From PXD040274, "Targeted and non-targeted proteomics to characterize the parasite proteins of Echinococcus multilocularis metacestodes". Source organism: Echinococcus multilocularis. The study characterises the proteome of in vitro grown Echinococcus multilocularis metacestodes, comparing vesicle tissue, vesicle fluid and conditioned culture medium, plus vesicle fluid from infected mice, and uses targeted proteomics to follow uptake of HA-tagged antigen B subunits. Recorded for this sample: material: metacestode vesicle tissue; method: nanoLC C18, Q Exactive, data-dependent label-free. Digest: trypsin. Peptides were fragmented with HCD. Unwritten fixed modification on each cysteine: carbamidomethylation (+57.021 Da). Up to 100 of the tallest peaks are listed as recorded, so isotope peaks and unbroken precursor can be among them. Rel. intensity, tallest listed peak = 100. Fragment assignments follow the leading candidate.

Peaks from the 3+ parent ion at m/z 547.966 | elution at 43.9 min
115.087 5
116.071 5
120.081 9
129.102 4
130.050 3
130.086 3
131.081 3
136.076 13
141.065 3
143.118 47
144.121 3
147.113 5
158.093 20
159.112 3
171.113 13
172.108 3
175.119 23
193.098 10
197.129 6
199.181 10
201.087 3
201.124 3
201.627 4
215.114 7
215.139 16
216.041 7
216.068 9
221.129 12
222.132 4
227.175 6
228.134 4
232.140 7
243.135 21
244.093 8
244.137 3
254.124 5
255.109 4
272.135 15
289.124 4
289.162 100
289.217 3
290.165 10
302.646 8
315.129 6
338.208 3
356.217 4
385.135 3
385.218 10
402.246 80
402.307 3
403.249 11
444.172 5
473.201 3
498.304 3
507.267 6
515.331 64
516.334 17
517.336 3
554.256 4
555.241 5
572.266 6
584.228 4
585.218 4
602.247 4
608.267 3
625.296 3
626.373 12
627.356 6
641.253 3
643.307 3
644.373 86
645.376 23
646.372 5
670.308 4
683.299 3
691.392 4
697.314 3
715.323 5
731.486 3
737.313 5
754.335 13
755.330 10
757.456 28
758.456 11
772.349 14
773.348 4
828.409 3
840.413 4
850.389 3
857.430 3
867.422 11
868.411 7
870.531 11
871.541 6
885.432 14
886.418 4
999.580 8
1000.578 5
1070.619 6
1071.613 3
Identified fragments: y1 = 175.119, y2 = 232.140, y3 = 289.162, y4 = 402.246, y4++ = 201.627, y5 = 515.331, y6 = 644.373, y7 = 757.456, y9 = 999.580, y10 = 1070.619, b2 = 171.113, b3 = 228.134, b6 = 572.266, b7 = 643.307, b8 = 772.349, b9 = 885.432, y1-NH3 = 158.093, y2-NH3 = 215.114, y3-NH3 = 272.135, y4-NH3 = 385.218, y5-NH3 = 498.304, b6-H2O = 554.256, b6-NH3 = 555.241, b7-H2O = 625.296, b8-H2O = 754.335, b9-H2O = 867.422, b9-NH3 = 868.411, a2 = 143.118, int. II-CO = 199.181, int. EA = 201.087, int. EI-CO = 215.139, int. II = 227.175, int. EI = 243.135, int. NE = 244.093, int. NEA = 315.129, int. EII-H2O = 338.208, int. EII = 356.217, int. NEAE = 444.172, a2 isotope = 144.121, int. EI isotope = 244.137, y3 isotope = 290.165, y4 isotope = 403.249, y5 isotope = 516.334, y5 2nd isotope = 517.336, y6 isotope = 645.376, y7 isotope = 758.456, b8 isotope = 773.348, y9 isotope = 1000.578
Suggested sequence: GIGTNEAEIIEILGGR
Conf.: high, 99%
Calculated monoisotopic mass: 1640.8733 Da
Explained intensity: 75%
Protein match: Annexin (EmuJ_000925300, A0A068YE52)
Location: 59-74
Observed mass: 1640.876 Da
Residues whose order the peaks leave open: G1-I2, T4-E6